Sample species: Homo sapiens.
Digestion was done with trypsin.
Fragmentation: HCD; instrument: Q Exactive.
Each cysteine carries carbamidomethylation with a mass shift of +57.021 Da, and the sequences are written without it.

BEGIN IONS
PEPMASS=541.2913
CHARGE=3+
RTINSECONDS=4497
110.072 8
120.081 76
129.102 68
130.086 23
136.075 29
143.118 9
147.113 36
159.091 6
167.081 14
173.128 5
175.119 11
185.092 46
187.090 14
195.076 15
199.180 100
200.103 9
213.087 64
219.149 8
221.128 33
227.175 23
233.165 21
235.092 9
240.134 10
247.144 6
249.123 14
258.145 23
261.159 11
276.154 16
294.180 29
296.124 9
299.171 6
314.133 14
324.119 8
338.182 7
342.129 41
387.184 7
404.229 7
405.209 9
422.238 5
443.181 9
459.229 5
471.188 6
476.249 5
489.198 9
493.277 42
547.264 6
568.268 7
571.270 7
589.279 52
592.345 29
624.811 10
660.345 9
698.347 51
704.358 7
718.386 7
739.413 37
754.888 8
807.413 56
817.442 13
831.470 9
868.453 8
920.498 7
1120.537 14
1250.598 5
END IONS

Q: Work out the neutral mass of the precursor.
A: Subtract 1.00728 from the m/z and multiply the result by 3: 1620.852 Da.

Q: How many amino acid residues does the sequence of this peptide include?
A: 13 residues in total.

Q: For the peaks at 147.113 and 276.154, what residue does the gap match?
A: The residue mass of glutamate (E) is 129.043, which matches the gap of 129.041.

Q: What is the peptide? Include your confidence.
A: LIFLFRQDPSEEK (near certain, 99%)

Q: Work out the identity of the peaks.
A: a_2 = 199.18; immonium F = 120.08; y_1-H2O = 129.10; y_5 = 589.28; y_11++ = 698.35; y_1 = 147.11; b_2 = 227.18; y_2-H2O = 258.15; y_1-NH3 = 130.09; y_2 = 276.15; internal PSE = 314.13; y_10++ = 624.81; internal PSE-H2O = 296.12; y_12++ = 754.89; y_9++ = 568.27; y_3-H2O = 387.18; y_5-H2O = 571.27; internal FRQD = 547.26

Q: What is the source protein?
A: Calsyntenin-1 (CLSTN1, O94985), residues 427 to 439.

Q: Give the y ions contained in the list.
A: y1, y2, y5, y9, y10, y11 and y12.

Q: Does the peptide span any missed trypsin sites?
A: 1; cleavage was missed after R6.